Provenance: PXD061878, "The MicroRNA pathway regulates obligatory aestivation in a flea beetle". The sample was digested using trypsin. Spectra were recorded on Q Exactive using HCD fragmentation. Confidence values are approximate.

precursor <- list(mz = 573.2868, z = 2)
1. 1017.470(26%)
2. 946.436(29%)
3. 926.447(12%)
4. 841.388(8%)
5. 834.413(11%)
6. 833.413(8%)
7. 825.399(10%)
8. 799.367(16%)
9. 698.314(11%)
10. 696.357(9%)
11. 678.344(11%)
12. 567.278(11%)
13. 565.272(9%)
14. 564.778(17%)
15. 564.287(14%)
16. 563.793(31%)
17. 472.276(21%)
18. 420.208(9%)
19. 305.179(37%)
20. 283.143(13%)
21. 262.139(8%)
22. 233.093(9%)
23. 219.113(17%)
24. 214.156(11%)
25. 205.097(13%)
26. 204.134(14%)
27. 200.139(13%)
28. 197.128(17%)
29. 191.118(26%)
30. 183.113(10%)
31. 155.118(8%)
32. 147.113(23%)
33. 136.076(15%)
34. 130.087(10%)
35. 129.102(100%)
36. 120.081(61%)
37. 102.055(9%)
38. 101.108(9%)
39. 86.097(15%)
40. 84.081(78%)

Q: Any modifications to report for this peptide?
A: No modifications to list.

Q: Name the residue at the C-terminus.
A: The residue is lysine (K).

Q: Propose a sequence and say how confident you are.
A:
- KAFTMFDTGK (firm, 99%)

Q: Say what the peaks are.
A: y1-H2O+ = 129.102; K-NH3 immonium = 84.081; F immonium = 120.081; y3+ = 305.179; y8+ = 946.436; y9+ = 1017.470; internal AF-CO = 191.118; y1+ = 147.113; internal AF = 219.113; precursor-NH3++ = 564.778; y7+ = 799.367; precursor-H2O++ = 564.287; y2+ = 204.134; b2+ = 200.139; y5+ = 567.278; y6+ = 698.314; y1-NH3+ = 130.087; b2-NH3+ = 183.113; y4+ = 420.208; a1+ = 101.108; b7+ = 841.388